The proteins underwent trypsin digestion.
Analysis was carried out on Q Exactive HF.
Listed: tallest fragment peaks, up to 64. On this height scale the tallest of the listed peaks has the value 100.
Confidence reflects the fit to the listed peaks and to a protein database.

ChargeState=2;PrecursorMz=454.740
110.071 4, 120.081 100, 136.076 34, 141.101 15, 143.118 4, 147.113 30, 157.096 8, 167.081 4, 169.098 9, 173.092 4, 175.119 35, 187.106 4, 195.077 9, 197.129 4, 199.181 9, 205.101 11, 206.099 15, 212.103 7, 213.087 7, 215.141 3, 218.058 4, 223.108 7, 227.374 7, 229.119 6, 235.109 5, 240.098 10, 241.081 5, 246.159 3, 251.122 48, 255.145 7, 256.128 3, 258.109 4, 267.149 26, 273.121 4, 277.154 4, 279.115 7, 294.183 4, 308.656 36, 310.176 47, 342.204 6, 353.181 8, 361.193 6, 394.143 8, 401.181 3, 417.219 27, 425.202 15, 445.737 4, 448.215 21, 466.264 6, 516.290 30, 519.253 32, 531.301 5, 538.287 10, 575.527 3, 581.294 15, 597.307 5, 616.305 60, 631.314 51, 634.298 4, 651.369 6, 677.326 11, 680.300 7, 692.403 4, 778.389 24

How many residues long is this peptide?
7 residues long.

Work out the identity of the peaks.
  136.076 imm(Y)
  147.113 y1
  240.098 b2-H2O
  241.081 b2-NH3
  258.109 b2
  310.176 y2
  342.204 internal LID
  353.181 b3-H2O
  425.202 y3
  445.737 prec-H2O 2+
  466.264 b4-H2O
  538.287 y4
  581.294 b5-H2O
  651.369 y5

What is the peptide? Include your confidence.
QELIDYK
Certainty: confident
Competing matches: none
Likely interfering peptide: MFDVGGQR (2+, m/z 455.22): y1 175.119, b2 279.115, b3 394.143, y4 417.219, y5 516.290, y6 631.314, y7 778.389